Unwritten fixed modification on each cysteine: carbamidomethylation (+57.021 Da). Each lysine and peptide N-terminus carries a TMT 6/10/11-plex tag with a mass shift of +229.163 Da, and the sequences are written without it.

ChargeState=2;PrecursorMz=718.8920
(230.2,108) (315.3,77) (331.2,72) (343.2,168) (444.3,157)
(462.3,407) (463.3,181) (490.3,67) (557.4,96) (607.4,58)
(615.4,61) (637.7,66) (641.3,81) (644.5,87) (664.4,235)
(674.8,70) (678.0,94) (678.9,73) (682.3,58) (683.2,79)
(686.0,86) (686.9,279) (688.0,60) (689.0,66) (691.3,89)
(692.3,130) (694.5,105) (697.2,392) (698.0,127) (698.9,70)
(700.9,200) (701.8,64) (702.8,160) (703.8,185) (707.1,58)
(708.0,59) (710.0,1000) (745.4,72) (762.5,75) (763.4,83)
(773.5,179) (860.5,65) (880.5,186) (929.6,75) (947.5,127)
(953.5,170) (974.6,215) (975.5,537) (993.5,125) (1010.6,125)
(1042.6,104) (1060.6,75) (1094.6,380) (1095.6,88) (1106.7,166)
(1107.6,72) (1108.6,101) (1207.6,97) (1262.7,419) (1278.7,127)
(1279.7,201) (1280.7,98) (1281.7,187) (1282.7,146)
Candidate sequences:
1) LTISESSISDR | 99%
Modified residues: only the fixed ones
Chemical formula: C57[13C]4H106N15[15N]O23
Monoisotopic mass: 1435.7721 Da
Precursor mass error: -1.9 ppm
Intensity explained: 44%
Cleavages seen: 9 of 10
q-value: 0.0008
Protein match: RING finger and SPRY domain-containing protein 1 (Rspry1, Q8BVR6)
Protein's organism: Mus musculus
Identified fragments: p-H2O²⁺ (710.0); y(9)-H2O (975.5); b(10) (1262.7); y(10) (1094.6); y(6) (664.4); y(8) (880.5); b(5) (773.5); b(1) (343.2); b(2) (444.3); b(7) (947.5); y(9) (993.5); b(8)-H2O (1042.6); b(3) (557.4); y(10) isotope (1095.6); b(4) (644.5); a(1) (315.3); b(7)-H2O (929.6); b(8) (1060.6); y(4) (490.3); b(6) (860.5)

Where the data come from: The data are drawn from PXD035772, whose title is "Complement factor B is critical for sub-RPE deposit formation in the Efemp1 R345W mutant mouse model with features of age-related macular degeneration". Sample species: Mus musculus. Proteins were subjected to digestion with trypsin. Note that the data were acquired on Orbitrap Fusion Lumos with CID fragmentation. The fragment scans are low resolution (about ±0.5 m/z).